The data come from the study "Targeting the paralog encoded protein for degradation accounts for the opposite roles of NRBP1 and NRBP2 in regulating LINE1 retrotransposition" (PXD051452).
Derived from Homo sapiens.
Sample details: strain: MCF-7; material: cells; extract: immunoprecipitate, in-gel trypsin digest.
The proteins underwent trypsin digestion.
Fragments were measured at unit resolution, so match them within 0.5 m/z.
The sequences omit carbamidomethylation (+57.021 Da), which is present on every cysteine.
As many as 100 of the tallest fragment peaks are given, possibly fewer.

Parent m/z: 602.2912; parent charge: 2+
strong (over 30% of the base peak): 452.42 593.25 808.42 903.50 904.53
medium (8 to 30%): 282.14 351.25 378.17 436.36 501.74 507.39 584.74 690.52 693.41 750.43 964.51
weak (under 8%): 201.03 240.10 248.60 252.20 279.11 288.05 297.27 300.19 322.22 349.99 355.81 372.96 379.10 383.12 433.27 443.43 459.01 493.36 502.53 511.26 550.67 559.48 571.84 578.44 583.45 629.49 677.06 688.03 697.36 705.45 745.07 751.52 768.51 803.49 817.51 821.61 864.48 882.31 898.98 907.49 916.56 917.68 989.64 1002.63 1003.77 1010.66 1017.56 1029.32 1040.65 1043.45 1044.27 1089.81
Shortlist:
1. (+26.02)-VNGVDDAANFR, probability 0.75
Neutral mass: 1202.568 Da
Assignments:
- b(2), 240.10
- b(3), 297.27
- y(2), 322.22
- b(4)-H2O, 378.17
- y(3), 436.36
- b(5)-H2O, 493.36
- y(4), 507.39
- b(5), 511.26
- y(5), 578.44
- precursor-H2O 2+, 593.25
- y(6), 693.41
- b(7), 697.36
- b(8)-H2O, 750.43
- b(8), 768.51
- y(7), 808.42
- b(9)-H2O, 864.48
- y(8), 907.49
- y(9), 964.51